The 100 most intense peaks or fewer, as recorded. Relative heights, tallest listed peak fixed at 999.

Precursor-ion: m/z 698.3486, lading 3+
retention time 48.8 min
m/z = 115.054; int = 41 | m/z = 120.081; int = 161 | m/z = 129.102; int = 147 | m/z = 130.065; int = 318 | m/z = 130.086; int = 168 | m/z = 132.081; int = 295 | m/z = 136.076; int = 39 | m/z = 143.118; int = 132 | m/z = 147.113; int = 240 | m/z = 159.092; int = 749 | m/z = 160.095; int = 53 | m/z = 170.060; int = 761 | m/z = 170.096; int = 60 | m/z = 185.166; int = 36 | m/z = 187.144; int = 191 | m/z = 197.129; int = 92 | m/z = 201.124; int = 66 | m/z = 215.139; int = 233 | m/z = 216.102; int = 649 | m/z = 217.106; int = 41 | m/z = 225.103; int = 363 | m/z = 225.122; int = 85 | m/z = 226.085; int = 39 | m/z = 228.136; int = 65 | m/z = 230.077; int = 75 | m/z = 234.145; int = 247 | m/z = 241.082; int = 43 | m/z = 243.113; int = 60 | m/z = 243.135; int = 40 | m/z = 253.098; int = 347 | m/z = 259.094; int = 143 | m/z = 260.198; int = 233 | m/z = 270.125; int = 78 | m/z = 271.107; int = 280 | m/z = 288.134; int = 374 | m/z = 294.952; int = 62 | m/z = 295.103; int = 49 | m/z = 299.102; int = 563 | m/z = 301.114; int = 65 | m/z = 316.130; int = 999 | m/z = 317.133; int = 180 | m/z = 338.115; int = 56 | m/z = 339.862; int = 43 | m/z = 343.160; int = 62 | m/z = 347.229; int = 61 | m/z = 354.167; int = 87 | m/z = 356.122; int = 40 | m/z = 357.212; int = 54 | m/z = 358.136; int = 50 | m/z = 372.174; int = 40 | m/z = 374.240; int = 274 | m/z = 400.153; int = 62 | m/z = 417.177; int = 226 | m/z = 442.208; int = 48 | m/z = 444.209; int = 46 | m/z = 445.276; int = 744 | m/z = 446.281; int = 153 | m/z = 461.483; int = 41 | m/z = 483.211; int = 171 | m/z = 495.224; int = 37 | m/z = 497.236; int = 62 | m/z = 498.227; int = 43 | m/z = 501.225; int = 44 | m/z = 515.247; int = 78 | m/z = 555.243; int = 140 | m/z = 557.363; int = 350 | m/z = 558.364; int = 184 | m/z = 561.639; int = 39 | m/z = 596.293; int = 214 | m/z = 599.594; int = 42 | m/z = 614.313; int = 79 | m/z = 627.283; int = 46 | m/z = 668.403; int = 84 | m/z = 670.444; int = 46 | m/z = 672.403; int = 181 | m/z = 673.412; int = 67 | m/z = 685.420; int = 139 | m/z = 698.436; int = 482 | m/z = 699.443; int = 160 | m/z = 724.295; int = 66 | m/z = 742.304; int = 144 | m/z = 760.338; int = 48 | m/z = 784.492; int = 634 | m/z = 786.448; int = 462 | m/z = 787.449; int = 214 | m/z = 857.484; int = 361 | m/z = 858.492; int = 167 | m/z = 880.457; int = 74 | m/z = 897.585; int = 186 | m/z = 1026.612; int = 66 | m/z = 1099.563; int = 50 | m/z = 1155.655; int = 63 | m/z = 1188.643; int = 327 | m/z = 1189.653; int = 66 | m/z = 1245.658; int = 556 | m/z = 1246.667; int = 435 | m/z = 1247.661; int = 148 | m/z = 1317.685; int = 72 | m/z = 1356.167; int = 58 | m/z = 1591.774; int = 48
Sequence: WETLNDAGFTTANNIANLK (secure, 99%)
Modified residues: none
Formula: C92H141N25O31
Calculated monoisotopic mass: 2092.0225 Da
Precursor error: +0.7 ppm
Bond coverage: 9 of 18
Measured neutral mass: 2092.024 Da
Residues the ladder does not order: W1-E2, L4-T11, N14-I15
Peak assignments: 120.081 = imm. F, 129.102 = y1-H2O+, 130.086 = y1-NH3+, 147.113 = y1+, 159.092 = imm. W, 160.095 = imm. W 13C, 187.144 = int TL-CO, 197.129 = int TL-H2O, 215.139 = int TL, 228.136 = int LN, 230.077 = int ND, 260.198 = y2+, 288.134 = a2+, 301.114 = int NDA, 316.130 = b2+, 317.133 = b2+ 13C, 343.160 = int LND, 357.212 = y3-NH3+, 358.136 = int NDAG, 374.240 = y3+, 417.177 = b3+, 444.209 = int TLND, 445.276 = y4+, 446.281 = y4+ 13C, 627.283 = b5-NH3+, 672.403 = y6+, 673.412 = y6+ 13C, 742.304 = b6-NH3+, 786.448 = y7+, 787.449 = y7+ 13C, 857.484 = y8+, 858.492 = y8+ 13C, 880.457 = y17-H2O++, 1188.643 = y11-H2O+, 1189.653 = y11-H2O+ 13C, 1245.658 = y12-H2O+, 1246.667 = y12-H2O+ 13C, 1247.661 = y12-H2O+ 13C2, 1317.685 = y13-NH3+

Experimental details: Origin (species): Homo sapiens. Digestion: trypsin. Peptide fragmentation: HCD.